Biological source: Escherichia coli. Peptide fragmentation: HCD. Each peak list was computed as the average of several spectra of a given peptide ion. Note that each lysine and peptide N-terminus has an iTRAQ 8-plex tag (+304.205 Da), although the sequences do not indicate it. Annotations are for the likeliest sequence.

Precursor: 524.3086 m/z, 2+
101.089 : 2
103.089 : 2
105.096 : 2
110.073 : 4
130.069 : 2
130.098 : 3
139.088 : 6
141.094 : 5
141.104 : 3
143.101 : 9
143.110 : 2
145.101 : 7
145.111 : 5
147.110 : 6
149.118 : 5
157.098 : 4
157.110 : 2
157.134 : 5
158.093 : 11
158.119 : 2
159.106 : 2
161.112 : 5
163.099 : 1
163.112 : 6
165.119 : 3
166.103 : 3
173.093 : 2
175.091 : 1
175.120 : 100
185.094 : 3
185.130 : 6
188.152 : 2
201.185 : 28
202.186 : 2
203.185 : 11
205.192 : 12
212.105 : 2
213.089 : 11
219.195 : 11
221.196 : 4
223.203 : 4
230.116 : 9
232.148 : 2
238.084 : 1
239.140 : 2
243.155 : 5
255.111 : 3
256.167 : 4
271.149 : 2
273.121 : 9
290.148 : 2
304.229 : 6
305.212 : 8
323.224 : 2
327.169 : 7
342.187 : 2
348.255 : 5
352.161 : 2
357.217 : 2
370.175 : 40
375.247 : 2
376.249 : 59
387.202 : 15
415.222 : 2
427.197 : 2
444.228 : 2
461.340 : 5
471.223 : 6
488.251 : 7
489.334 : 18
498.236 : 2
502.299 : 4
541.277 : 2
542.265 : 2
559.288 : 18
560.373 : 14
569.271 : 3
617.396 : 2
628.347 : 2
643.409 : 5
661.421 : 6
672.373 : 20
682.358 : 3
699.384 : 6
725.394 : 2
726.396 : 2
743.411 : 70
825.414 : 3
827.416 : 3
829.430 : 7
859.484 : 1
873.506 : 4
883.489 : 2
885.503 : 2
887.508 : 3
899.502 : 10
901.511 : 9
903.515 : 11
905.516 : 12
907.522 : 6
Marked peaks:
145.101  int(AT-28)
157.110  y1-18
157.134  int(IA-28)
158.093  y1-17
173.093  int(AT)
175.120  y1
185.094  int(PD-28)
185.130  int(IA)
213.089  int(PD)
273.121  y2-17
290.148  y2
305.212  tag ion
348.255  a1
370.175  y3-17
376.249  b1
387.202  y3
461.340  a2
471.223  y4-17
488.251  y4
489.334  b2
541.277  y5-18
542.265  y5-17
559.288  y5
560.373  b3
643.409  b4-18
661.421  b4
672.373  y6
873.506  b6
Peptide call: AIATPDR
Confidence: confident, 99%
Molecular formula: C38[13C]7H78N13[15N]O14
Calculated mass: 1046.6027 Da
Explained intensity: 51%
Cleavages seen: 6 of 6
Protein match: Cytochrome bo(3) ubiquinol oxidase subunit 2 (cyoA, P0ABJ1)